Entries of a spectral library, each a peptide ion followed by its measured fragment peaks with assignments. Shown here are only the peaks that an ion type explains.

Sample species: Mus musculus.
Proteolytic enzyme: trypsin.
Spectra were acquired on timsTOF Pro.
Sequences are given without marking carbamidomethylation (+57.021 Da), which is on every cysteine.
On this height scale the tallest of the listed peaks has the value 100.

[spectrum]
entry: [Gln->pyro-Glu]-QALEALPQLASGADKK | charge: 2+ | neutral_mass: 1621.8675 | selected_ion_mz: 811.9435
278.154 3 b3-H2O+
296.158 2 b3+
425.204 22 b4+
468.247 6 a5+
478.229 1 b5-H2O+
496.237 27 b5+
518.295 3 y5+
564.319 3 y11++
605.326 9 y6+
609.322 6 b6+
664.367 3 y13++
676.351 8 y7+
917.513 2 y9+
1014.562 80 y10+
1181.646 4 y12-NH3+
1622.872 100 p+
Certainty: high

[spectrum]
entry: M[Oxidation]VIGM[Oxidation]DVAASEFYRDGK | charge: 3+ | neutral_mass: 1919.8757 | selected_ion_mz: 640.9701
219.117 5 a2+
320.094 5 internal GM[Oxidation]D
360.197 7 b3+
615.282 8 b6-CH4SO+
638.314 17 y5+
679.292 12 b6+
750.355 5 a7+
752.838 7 y13++
768.371 6 y6-NH3+
778.355 7 b7+
785.395 23 y6+
849.391 4 b8+
887.421 8 y16++
914.436 15 y7+
1001.470 33 y8+
1072.512 30 y9+
1143.544 20 y10+
1242.611 14 y11+
1440.672 9 y13-CH4SO+
1561.697 62 y14+
1610.785 19 y15-CH4SO+
1656.775 6 y15-H2O+
1674.782 100 y15+
Certainty: high

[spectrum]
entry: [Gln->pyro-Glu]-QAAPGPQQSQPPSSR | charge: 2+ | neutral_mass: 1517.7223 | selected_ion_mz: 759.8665
446.234 2 y4+
508.248 4 internal PGPQQ
543.288 29 y5+
671.350 4 y6+
886.440 4 y8+
1111.549 4 y10+
1265.622 100 y12+
1336.658 11 y13+
Certainty: high